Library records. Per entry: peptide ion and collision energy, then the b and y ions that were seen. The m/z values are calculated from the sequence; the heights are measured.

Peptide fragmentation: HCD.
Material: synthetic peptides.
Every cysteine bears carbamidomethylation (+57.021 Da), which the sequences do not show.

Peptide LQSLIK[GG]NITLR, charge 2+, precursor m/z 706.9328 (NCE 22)
175.119	190	y1
242.150	649	b2
288.203	160	y2
329.182	220	b3
389.251	400	y3
442.266	150	b4
555.350	210	b5
586.362	849	y9++
616.378	400	y5
650.391	210	y10++
797.488	270	b6
858.516	699	y6
971.600	559	y7
1024.615	190	b8
1084.684	240	y8
1171.716	999	y9
1238.747	170	b10

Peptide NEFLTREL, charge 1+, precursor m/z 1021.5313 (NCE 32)
244.093	519	b2
391.161	999	b3
417.246	110	y3
504.245	210	b4
518.293	130	y4
605.293	120	b5
631.377	80	y5
761.394	460	b6
778.446	809	y6
890.437	250	b7
907.488	50	y7

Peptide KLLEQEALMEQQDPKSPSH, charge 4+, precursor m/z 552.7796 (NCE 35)
156.077	999	y1
242.186	40	b2
243.109	160	y2
326.674	480	y6++
340.162	410	y3
355.270	150	b3
371.211	80	b6++
406.729	70	b7++
427.194	410	y4
484.313	160	b4
512.246	130	y9++
555.289	40	y5
576.768	450	y10++
612.372	230	b5
642.288	629	y11++
652.341	889	y6
698.830	170	y12++
734.348	60	y13++
741.414	490	b6
767.368	140	y7
812.451	539	b7
895.427	50	y8
925.535	220	b8
1056.576	40	b9

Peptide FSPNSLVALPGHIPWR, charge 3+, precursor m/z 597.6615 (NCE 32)
175.119	60	y1
235.108	160	b2
354.701	130	y5++
361.198	10	y2
383.211	40	y6++
431.738	719	y7++
458.251	599	y3
488.280	110	y8++
523.798	100	y9++
571.335	160	y4
573.333	170	y10++
629.875	60	y11++
673.391	120	y12++
708.394	50	y5
730.412	90	y13++
765.415	120	y6
778.938	90	y14++
822.454	10	y15++
862.468	999	y7
975.552	120	y8
1046.589	230	y9
1145.658	110	y10
1258.742	20	y11
1345.774	20	y12

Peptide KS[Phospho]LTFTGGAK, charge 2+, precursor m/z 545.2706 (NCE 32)
147.113	466	y1
218.150	178	y2
275.171	155	y3
296.101	111	b2
332.193	533	y4
433.241	444	y5
580.309	466	y6
681.357	800	y7
794.441	999	y8
943.428	89	b9
961.439	289	y9

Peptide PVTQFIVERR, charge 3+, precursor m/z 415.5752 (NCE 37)
166.114	120	y2++
175.119	999	y1
197.128	210	b2
280.169	60	y4++
298.176	40	b3
331.220	210	y2
336.711	50	y5++
410.245	170	y6++
460.263	80	y3
474.275	190	y7++
524.799	749	y8++
559.331	140	y4
573.303	50	b5
574.333	320	y9++
672.415	150	y5
819.484	160	y6

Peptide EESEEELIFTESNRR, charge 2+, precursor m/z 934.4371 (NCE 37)
175.119	999	y1
259.092	838	b2
331.220	118	y2
346.124	543	b3
455.230	235	y7++
475.167	514	b4
511.773	250	y8++
532.295	367	y4
568.315	720	y9++
604.210	294	b5
632.836	573	y10++
661.338	103	y5
697.357	558	y11++
733.252	294	b6
761.878	147	y12++
762.385	264	y6
805.394	999	y13++
846.336	220	b7
869.916	455	y14++
909.454	441	y7
959.420	44	b8
1022.538	206	y8
1135.622	73	y9

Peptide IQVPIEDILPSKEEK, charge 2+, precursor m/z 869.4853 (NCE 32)
147.113	20	y1
242.150	999	b2
276.155	30	y2
341.218	180	b3
405.198	20	y3
438.271	10	b4
533.293	20	y4
594.311	20	y10++
650.853	10	y11++
699.380	360	y12++
717.378	480	y6
748.914	140	y13++
830.462	120	y7
943.546	60	y8
1058.573	80	y9
1187.615	110	y10
1300.699	50	y11
1397.752	569	y12
1496.821	70	y13

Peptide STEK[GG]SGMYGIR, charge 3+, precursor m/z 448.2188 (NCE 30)
175.119	170	y1
189.087	200	b2
254.648	80	y4++
288.203	50	y2
320.168	10	y5++
345.224	739	y3
392.195	20	y7++
508.288	999	y4
513.263	80	y8++
560.267	30	b4
577.785	10	y9++
628.309	10	y10++
639.328	190	y5
647.299	20	b5
696.350	270	y6
704.321	50	b6
783.382	420	y7
835.361	40	b7
1025.520	20	y8